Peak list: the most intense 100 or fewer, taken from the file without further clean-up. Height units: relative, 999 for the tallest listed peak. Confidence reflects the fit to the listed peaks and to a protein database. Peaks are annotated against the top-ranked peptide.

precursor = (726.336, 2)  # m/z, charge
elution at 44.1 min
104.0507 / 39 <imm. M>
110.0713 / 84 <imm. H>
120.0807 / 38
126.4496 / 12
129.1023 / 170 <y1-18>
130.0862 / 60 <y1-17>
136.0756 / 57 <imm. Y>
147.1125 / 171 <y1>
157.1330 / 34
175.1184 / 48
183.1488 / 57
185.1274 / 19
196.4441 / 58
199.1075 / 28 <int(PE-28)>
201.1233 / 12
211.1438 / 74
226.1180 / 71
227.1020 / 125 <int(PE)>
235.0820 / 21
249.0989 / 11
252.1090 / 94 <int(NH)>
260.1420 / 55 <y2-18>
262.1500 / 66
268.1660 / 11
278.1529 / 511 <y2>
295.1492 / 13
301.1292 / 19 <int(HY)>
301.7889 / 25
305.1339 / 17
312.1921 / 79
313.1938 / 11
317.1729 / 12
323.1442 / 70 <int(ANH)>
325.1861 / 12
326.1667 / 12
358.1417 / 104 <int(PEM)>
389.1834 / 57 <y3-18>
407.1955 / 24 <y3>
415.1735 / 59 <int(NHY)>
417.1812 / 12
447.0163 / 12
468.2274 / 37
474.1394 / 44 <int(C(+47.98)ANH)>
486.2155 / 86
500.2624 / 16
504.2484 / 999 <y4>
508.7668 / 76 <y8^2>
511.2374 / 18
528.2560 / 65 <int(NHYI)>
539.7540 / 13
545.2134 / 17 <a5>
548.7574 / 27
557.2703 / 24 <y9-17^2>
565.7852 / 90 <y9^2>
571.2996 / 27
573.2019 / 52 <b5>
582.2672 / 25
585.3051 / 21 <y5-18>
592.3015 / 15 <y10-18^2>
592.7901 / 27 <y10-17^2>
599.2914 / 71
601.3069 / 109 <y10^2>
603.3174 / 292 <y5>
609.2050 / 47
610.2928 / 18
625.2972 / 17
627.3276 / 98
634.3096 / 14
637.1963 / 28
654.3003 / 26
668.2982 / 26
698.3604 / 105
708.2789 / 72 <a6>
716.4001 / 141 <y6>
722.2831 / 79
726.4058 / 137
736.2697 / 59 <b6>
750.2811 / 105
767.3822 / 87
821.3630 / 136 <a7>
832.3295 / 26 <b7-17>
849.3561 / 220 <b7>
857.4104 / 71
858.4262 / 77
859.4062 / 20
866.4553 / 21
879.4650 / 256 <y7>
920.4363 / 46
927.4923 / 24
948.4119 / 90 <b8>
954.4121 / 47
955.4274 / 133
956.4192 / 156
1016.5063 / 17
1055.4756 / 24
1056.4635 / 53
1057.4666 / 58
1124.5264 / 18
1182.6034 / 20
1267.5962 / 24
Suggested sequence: VC(+47.98)ANHYIVPEMK (85%)
Mods: trioxidation on C2; Molecular formula: C62H98N16O20S2; Bond coverage: 10 of 11; Precursor neutral mass: 1450.657 Da

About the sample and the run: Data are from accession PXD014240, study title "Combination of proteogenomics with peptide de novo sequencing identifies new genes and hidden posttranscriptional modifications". Biological source: Sordaria macrospora. Sample conditions: strain: R19027 (wild type); genotype: wild type; genome: PRJNA391581; material: mycelium; time: 7 days; medium: BMM liquid medium; method: trypsin digestion, pH 8. For digestion, trypsin was used.